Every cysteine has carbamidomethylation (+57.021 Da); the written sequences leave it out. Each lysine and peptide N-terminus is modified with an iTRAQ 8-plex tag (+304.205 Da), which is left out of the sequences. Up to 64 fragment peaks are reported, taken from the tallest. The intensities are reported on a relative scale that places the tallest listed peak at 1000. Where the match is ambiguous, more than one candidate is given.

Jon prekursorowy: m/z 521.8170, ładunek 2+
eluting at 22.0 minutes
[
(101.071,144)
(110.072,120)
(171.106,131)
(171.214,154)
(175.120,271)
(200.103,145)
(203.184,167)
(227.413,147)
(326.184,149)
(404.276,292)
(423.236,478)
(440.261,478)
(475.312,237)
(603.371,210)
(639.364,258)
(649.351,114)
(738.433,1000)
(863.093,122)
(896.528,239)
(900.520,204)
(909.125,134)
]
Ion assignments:
y1 +R 175.120
y4 +PPA 440.261
y6 +AQ 639.364
b1 +V 404.276
b2 +A 475.312
b3 +Q 603.371
y3-NH3 326.184
y4-NH3 423.236
internal AQ 200.103
imm. Q 101.071
Peptide call: VAQPPAR, 80%

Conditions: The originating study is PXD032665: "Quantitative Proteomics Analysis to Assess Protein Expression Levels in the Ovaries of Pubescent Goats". In terms of species, the sample is from Capra hircus. Recorded for this sample: strain: Anhui white goat; material: ovary; itraq mix: prepubertal and pubertal ovaries. For digestion, trypsin was used. Data acquired on Q Exactive HF.